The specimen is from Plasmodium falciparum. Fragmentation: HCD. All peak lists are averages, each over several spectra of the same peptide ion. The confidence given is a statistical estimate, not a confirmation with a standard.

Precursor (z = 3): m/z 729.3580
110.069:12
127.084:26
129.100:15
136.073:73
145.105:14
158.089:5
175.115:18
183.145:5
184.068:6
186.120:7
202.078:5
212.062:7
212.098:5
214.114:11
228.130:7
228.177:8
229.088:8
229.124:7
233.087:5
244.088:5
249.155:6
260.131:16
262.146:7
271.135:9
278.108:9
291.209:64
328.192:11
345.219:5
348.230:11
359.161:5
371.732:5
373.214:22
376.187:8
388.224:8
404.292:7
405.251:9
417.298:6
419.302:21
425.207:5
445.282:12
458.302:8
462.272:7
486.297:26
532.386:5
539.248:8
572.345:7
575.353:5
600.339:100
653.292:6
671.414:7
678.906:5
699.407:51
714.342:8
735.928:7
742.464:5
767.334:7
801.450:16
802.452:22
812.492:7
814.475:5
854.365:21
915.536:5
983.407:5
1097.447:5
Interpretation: (+144.10)-DLLNVIYNNESNNYNSR - secure, 99%
PTMs: an iTRAQ 4-plex tag on the N-terminus | Chemical formula: C90[13C]3H144N27[15N]O33 | Calculated monoisotopic mass: 2185.0522 Da
Identified fragments:
mz,ion
136.073,immonium Y
145.105,cleaved tag
158.089,y1-NH3
175.115,y1
184.068,int. SN-H2O
186.120,int. NV-CO
202.078,int. SN
214.114,int. NV
228.130,int. LN
229.088,int. NN
244.088,int. NE
260.131,b1
262.146,y2
278.108,int. YN
345.219,a2
359.161,y3-NH3
373.214,b2
376.187,y3
458.302,a3
486.297,b3
539.248,y4
572.345,a4
600.339,b4
653.292,y5
671.414,a5
699.407,b5
767.334,y6
812.492,b6
854.365,y7
983.407,y8
1097.447,y9